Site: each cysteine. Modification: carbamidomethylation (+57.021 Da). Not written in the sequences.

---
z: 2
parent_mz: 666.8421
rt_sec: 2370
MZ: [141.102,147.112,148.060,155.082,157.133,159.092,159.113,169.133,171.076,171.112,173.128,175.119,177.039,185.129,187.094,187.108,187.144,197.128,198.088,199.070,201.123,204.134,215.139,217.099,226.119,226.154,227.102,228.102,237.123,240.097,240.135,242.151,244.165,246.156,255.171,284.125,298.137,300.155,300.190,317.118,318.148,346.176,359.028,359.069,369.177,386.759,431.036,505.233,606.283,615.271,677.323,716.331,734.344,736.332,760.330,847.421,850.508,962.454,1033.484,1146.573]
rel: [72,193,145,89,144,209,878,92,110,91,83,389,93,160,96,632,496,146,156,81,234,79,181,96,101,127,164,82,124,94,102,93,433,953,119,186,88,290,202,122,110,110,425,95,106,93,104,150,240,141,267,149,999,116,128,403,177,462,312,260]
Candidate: SVLADLGATGSDAR
Match confidence: 99%
Not ruled out: n/a
Mods: none | Chemical formula: C54H93N17O22 | Theoretical neutral mass: 1331.6681 Da | Precursor error: +1.2 ppm | Explained intensity: 54% | Backbone bonds with an ion: 10 of 13 | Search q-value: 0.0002 | From protein: Protein SEY1 (SEY1, A0A175WD05) | Location: 353-366 | Taxon: Madurella mycetomatis | Observed mass: 1331.670 Da | Peptide ends: one end was not made by the enzyme | Residues whose order the peaks leave open: S1-V2, G10-D12
Peak assignments:
y8	734.344
y2	246.156
a2	159.113
b2	187.108
y10	962.454
y9	847.421
y1	175.119
y11	1033.484
LAD internal	300.155
y7	677.323
y12	1146.573
y6	606.283
b3	300.190
LA internal	185.129
y5	505.233
y8-H2O	716.331
LA-CO internal	157.133
LGA internal	242.151
LG internal	171.112

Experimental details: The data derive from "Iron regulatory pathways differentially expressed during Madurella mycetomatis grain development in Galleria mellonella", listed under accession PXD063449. In terms of species, the sample is from Madurella mycetomatis. Experimental condition: strain: MM55; material: mycelia; treatment: iron limitation; time: 7 days; medium: iron-deplete yeast nitrogen base with glucose and glutamine, pH 6.5; extract: SDS lysate, FASP tryptic digest. Proteolysis was carried out with trypsin. Fragment spectra were generated by HCD and measured on Q Exactive.